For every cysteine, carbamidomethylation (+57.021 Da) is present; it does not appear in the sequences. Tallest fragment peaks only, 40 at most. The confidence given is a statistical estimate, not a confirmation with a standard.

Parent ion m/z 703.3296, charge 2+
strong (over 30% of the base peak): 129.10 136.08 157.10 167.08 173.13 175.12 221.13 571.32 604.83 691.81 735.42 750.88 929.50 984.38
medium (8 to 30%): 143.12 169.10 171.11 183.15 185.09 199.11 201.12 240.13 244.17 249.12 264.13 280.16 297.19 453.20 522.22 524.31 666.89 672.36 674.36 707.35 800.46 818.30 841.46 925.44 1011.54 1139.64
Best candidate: no peptide assigned

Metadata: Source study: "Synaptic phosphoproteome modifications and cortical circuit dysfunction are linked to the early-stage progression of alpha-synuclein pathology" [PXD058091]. The sample comes from Mus musculus. Recorded for this sample: strain: C57; material: sensorimotor cortex homogenate; treatment: alpha-synuclein preformed fibrils; time: 3 months post-injection; extract: phosphopeptide enrichment (PolyMAC). Protease: trypsin. Acquired on Orbitrap Fusion Lumos with HCD.